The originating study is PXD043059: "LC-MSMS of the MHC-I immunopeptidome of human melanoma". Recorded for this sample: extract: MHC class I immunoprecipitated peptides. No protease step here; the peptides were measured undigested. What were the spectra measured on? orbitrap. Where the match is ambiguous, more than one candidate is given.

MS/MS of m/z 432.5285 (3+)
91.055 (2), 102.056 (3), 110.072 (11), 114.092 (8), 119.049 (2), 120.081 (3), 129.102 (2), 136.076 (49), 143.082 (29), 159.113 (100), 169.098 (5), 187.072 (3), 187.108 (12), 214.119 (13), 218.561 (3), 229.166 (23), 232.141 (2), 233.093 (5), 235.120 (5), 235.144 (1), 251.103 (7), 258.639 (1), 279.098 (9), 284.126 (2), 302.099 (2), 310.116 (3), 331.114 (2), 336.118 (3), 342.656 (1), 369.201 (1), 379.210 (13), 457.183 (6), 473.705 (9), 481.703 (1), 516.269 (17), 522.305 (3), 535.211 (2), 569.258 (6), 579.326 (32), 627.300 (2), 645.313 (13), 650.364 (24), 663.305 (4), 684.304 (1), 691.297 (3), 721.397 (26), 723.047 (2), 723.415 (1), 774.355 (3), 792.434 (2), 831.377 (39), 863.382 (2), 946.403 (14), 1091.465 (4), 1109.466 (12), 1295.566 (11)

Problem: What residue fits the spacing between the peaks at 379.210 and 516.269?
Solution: The step is 137.059; histidine (H) has residue mass 137.059 and matches it.

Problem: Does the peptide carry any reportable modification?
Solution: No.

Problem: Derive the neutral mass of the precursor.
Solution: M = (m/z − 1.00728) × 3 = 1294.564 Da.

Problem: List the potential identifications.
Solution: SVYDGEEHGRF
Match probability: 0.99
Next best: none

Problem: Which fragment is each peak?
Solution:
159.113 a2
136.076 Imm-Y
831.377 y7
516.269 y4
946.403 y8
645.313 y5
379.210 y3
187.108 b2
1109.466 y9
1295.566 precursor
110.072 Imm-H
473.705 y8²⁺
279.098 YD internal
251.103 YD-CO internal
169.098 b2-H2O
1091.465 y9-H2O
336.118 YDG internal
120.081 Imm-F
187.072 GE internal
774.355 y6
102.056 Imm-E
302.099 DGE internal
627.300 y5-H2O
258.639 y4²⁺

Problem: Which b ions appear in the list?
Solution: b2.